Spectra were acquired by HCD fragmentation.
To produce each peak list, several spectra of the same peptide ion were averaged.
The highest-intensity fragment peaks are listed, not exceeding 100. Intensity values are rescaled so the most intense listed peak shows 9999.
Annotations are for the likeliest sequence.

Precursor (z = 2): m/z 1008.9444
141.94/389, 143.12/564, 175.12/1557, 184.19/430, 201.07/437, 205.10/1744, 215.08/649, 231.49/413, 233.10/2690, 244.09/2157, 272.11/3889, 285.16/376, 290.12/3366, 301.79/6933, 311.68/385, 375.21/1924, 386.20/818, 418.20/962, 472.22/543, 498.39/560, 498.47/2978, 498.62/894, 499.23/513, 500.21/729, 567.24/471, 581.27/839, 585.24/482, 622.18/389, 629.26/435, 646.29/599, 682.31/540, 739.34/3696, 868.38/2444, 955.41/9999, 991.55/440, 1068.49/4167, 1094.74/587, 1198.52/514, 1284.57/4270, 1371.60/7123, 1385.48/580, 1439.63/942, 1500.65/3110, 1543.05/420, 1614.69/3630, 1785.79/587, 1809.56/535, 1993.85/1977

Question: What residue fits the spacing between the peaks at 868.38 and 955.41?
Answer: The gap amounts to 87.03; the matching residue is serine (S) at residue mass 87.03.

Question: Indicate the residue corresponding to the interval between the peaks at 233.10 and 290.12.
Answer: The spacing of 57.02 matches glycine (G), whose residue mass is 57.02.

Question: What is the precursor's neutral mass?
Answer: The calculation (m/z − 1.00728) × 2 returns 2015.874 Da.

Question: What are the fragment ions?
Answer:
ion	m/z
y1 +R	175.12
y3 +NE	418.20
y4 +Y	581.27
y5 +T	682.31
y6 +G	739.34
y7 +E	868.38
y8 +S	955.41
y9 +I	1068.49
y11 +SE	1284.57
y12 +S	1371.60
y13 +E	1500.65
y14 +N	1614.69
b2 +MT	233.10
b3 +G	290.12
b6 +LNE	646.29
b2-H2O	215.08
b3-H2O	272.11
b5-H2O	499.23
b5-NH3	500.21
b6-NH3	629.26
a2	205.10
int. NE	244.09
int. GLN	285.16
int. TGLN	386.20

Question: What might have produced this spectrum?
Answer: MTGLNESSEISEGTYNER
Estimated confidence: 99%

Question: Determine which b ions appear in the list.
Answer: b2, b3 and b6.

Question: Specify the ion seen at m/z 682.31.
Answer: Peak m/z 682.31 -> y5: the last 5 residues (TYNER), charge 1+.